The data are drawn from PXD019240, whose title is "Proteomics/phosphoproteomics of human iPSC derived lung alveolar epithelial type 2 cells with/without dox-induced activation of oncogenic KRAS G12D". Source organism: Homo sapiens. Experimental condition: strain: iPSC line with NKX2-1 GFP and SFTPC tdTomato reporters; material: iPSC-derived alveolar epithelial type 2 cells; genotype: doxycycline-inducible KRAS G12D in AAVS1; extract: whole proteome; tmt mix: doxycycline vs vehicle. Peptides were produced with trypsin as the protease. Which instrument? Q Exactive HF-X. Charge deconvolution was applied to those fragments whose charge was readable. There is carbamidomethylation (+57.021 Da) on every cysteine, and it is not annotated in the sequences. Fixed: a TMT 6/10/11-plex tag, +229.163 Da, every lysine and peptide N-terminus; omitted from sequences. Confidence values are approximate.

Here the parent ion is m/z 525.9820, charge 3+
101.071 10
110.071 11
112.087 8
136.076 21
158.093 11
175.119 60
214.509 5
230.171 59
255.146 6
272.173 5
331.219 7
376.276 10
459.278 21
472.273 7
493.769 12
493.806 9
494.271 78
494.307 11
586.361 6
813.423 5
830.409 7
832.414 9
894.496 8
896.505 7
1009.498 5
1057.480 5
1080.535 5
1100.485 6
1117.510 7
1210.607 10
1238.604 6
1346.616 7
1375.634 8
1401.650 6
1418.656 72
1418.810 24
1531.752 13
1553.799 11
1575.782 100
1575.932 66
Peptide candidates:
#1 NQYQALKPR [60%]
#2 QTPTLGIHARPR [10%]
Different peptides fit this precursor.
Measured neutral mass: 1574.924 Da
Fragment assignments under the best match: 101.071 imm. Q, 112.087 imm. R-NH3, 136.076 imm. Y, 158.093 y1-NH3, 175.119 y1, 230.171 cleaved tag, 255.146 y2-NH3, 272.173 y2, 472.273 b2, 1575.932 precursor